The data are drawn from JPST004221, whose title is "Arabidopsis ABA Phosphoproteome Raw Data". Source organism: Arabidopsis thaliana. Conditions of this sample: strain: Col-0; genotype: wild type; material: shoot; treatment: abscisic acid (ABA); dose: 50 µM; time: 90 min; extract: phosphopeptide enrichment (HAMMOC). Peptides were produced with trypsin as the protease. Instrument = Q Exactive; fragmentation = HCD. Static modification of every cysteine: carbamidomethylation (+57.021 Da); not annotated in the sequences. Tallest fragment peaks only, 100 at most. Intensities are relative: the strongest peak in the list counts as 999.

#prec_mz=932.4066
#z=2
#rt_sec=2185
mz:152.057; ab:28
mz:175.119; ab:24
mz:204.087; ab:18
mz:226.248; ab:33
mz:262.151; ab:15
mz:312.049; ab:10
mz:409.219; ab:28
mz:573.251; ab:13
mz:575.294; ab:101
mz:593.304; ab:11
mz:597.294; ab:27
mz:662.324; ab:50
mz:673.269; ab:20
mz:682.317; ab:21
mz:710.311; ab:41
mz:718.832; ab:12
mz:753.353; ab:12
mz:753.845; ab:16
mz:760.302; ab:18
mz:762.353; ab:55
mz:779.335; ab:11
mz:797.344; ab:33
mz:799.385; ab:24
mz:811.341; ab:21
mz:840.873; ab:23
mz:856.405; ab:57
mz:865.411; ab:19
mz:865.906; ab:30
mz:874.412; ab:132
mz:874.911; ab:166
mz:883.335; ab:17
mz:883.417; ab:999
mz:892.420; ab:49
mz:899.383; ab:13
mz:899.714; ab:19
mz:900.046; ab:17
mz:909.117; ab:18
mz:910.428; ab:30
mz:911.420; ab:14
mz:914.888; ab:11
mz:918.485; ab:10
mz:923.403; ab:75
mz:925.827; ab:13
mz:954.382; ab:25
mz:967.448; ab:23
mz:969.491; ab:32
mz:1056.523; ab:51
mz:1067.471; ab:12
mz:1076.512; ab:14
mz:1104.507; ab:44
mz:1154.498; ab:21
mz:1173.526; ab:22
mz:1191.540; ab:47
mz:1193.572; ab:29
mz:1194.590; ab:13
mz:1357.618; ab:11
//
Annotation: [(175.119, "y1+"), (262.151, "y2+"), (409.219, "y3+"), (573.251, "b5+"), (575.294, "y5-H3PO4+"), (597.294, "y11-H3PO4++"), (662.324, "y6-H3PO4+"), (673.269, "y5+"), (682.317, "a6+"), (710.311, "b6+"), (718.832, "y13-H3PO4++"), (760.302, "y6+"), (762.353, "y14-H3PO4++"), (779.335, "b7-H2O+"), (797.344, "b7+"), (799.385, "y7-H3PO4+"), (811.341, "y14++"), (856.405, "y8-H3PO4+"), (883.417, "p-H3PO4++"), (892.420, "b8-H2O+"), (910.428, "b8+"), (923.403, "p-H2O++"), (954.382, "y8+"), (967.448, "b9+"), (969.491, "y9-H3PO4+"), (1056.523, "y10-H3PO4+"), (1067.471, "y9+"), (1076.512, "a10+"), (1104.507, "b10+"), (1154.498, "y10+"), (1173.526, "b11-H2O+"), (1191.540, "b11+"), (1193.572, "y11-H3PO4+"), (1357.618, "b13-H3PO4+")]
Ranked matches:
- LESNEHSLGHSPS[+79.9663]FSR (high)
- LESNEHSLGHS[+79.9663]PSFSR (very low)
Positional isomers that this scan does not fully resolve.
Precursor mass error: +2.0 ppm
Explained intensity: 76%
Bonds covered: 11 of 15
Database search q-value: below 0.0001
Residues whose order the peaks leave open: L1-E2, S3-E5, P12-S13